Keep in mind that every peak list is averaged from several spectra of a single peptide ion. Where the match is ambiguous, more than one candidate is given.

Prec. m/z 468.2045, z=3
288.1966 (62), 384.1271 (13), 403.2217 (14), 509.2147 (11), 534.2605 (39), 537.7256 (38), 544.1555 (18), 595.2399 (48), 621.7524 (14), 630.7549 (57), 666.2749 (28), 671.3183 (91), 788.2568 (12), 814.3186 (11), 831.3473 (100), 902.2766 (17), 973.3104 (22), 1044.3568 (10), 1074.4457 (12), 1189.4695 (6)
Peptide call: AAADGWC(+57.02)HMDIR
Assignment confidence: 99%
Other possibilities: none found
Mods: carbamidomethylation on C7
Share of listed intensity explained: 90%
Cleavages seen: 10 of 11
Marked peaks: 288.1966 = y2+, 384.1271 = int(HMD), 403.2217 = y3+, 509.2147 = y7++, 534.2605 = y4+, 537.7256 = y8++, 544.1555 = int(C(+57.02)HMD), 595.2399 = y9++, 621.7524 = y10-H2O++, 630.7549 = y10++, 666.2749 = y11++, 671.3183 = y5+, 814.3186 = y6-NH3+, 831.3473 = y6+, 1074.4457 = y8+, 1189.4695 = y9+

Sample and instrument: Sample from Zea mays. Fragmentation | CID.